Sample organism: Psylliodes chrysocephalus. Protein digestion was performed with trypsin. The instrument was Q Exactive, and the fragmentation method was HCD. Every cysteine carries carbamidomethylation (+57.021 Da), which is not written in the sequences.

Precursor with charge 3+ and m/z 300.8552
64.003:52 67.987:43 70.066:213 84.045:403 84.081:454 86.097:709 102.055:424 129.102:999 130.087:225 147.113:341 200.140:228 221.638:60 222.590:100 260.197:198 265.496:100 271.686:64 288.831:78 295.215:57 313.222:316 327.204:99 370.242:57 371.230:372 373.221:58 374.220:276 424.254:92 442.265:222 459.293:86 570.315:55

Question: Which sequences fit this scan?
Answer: KALEAQIK
How sure: 0.99
Alternatives: none close

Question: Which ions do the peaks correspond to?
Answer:
- y1-H2O, 129.102
- immonium L/I, 86.097
- immonium K-NH3, 84.081
- immonium E, 102.055
- immonium E-H2O, 84.045
- y3-NH3, 371.230
- y1, 147.113
- b3, 313.222
- b2, 200.140
- y1-NH3, 130.087
- b4, 442.265
- y2, 260.197
- b4-H2O, 424.254
- y4, 459.293
- b4++, 221.638
- y3-H2O, 370.242
- b3-H2O, 295.215